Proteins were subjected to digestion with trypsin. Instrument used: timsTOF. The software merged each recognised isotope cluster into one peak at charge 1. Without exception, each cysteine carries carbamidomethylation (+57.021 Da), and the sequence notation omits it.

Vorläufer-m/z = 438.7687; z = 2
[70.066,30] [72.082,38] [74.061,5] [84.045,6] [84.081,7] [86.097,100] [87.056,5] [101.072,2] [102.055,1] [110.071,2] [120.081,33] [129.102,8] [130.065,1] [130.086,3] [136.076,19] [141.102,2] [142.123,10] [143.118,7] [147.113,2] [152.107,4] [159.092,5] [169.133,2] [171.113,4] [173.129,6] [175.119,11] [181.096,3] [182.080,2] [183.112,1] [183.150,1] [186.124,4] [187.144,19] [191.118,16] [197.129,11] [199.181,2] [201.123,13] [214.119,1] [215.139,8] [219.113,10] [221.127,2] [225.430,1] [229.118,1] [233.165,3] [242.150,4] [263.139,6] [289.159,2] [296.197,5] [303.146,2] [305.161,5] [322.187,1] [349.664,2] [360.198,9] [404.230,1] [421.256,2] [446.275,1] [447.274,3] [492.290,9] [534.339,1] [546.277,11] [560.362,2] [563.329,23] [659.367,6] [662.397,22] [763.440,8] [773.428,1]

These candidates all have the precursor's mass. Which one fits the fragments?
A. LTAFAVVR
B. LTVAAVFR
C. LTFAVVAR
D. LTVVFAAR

B, i.e. LTVAAVFR.

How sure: 99%
Assignments: imm. V 72.082, imm. T 74.061, imm. L/I 86.097, imm. F 120.081, int(VA-CO) 143.118, int(VA) 171.113, int(TV-CO) 173.129, y1 175.119, int(TV-H2O) 183.112, a2 187.144, b2-H2O 197.129, int(TV) 201.123, b2 215.139, int(VAA) 242.150, b3-H2O 296.197, y2-NH3 305.161, y2 322.187, y3-NH3 404.230, y3 421.256, y4 492.290, y5 563.329, y6 662.397, y7 763.440